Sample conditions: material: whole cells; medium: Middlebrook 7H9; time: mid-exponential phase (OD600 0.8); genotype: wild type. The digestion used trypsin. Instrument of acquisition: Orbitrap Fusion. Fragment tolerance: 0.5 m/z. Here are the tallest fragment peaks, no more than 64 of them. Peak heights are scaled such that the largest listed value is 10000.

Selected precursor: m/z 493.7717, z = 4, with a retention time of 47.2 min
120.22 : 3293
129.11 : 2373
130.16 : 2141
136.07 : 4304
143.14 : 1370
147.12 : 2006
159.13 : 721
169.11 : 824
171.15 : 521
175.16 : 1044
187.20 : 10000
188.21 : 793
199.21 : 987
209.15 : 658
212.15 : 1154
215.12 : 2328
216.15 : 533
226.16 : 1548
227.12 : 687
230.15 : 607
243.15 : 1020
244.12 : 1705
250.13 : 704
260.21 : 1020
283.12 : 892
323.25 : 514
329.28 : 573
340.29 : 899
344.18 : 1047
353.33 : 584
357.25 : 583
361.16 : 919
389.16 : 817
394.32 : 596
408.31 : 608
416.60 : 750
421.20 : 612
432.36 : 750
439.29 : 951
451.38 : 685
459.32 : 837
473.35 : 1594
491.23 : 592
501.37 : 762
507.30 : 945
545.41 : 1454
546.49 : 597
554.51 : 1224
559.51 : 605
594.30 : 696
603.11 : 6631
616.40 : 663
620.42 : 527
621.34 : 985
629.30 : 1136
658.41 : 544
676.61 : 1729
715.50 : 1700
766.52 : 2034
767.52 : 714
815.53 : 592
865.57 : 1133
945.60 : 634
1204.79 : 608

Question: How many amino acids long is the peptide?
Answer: 16 residues long.

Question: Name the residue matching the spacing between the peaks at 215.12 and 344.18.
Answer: The two peaks differ by 129.06; this matches glutamate (E), residue mass 129.04.

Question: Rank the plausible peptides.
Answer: TLENYFPNKVHQQLIK (secure)

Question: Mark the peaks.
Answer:
ion	m/z
y1	147.12
y2	260.21
y4	501.37
y5	629.30
y6	766.52
y7	865.57
y10	1204.79
y10^2	603.11
y11^2	676.61
b2	215.12
b3	344.18
b5	621.34
y1-H2O	129.11
y2-NH3	243.15
a2	187.20
b9-H2O^2 or y9-H2O^2	545.41
y9^2 or b9^2	554.51
imm(F)	120.22
imm(Y)	136.07
y6 iso1	767.52

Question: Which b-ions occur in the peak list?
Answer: b2, b3 and b5.